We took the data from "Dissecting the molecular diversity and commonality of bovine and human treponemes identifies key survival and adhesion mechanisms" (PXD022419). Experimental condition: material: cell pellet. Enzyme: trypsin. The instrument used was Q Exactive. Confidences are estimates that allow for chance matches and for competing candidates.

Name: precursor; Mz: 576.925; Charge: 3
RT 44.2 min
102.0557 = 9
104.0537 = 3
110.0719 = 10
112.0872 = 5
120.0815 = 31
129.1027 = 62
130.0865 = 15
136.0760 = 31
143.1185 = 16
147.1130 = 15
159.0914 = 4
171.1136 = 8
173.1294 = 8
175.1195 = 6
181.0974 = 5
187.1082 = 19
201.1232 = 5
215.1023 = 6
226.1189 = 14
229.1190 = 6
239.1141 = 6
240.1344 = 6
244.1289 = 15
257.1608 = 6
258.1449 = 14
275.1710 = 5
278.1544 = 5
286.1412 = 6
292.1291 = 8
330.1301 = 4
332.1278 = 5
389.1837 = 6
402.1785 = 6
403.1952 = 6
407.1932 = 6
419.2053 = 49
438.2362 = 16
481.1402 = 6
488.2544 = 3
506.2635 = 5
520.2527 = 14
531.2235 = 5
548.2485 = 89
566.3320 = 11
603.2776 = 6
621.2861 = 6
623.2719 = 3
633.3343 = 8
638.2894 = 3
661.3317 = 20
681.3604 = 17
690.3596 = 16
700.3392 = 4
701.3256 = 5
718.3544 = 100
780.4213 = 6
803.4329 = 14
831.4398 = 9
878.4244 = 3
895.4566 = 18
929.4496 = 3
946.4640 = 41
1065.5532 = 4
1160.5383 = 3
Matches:
1. THNEGVFSAYTDEMK | 90%
Elemental formula: C74H109N19O27S
Calculated mass: 1727.7461 Da
Cleavages seen: 6 of 14
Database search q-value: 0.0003
From protein: Formate acetyltransferase (pflB, A0AAE6IX37)
Residues: 139-153
Neutral mass: 1727.753 Da
Fragment ions:
- 102.0557: immonium E
- 104.0537: immonium M
- 110.0719: immonium H
- 120.0815: immonium F
- 129.1027: y1-H2O
- 130.0865: y1-NH3
- 136.0760: immonium Y
- 147.1130: y1
- 239.1141: b2
- 278.1544: y2
- 389.1837: y3-H2O
- 407.1932: y3
- 623.2719: y5
- 638.2894: b6